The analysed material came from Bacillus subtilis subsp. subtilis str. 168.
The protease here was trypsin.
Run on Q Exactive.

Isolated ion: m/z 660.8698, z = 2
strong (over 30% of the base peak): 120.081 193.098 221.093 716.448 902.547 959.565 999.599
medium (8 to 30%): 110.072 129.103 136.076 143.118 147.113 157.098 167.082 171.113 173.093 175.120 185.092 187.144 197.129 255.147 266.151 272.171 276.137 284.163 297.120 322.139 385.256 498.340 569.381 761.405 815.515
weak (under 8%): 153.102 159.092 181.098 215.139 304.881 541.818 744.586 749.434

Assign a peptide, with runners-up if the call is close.
GYTPSVFAILPR [0.99]

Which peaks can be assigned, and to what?
120.081: immonium F; 136.076: immonium Y; 157.098: int PS-CO; 167.082: int PS-H2O; 175.120: y1; 185.092: int PS; 193.098: a2; 221.093: b2; 255.147: y2-NH3; 266.151: int PSV-H2O; 272.171: y2; 284.163: int PSV; 322.139: b3; 385.256: y3; 498.340: y4; 541.818: y10-H2O 2+; 569.381: y5; 716.448: y6; 815.515: y7; 902.547: y8; 999.599: y9

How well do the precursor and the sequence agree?
The error is +1.0 ppm relative to the theoretical m/z of 660.8692.

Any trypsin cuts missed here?
No missed sites.

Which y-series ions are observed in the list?
y1, y2, y3, y4, y5, y6, y7, y8 and y9.

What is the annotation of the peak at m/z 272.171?
Ion: y2. m/z: 272.171. Corresponds to the last 2 residues (PR), charge 1+.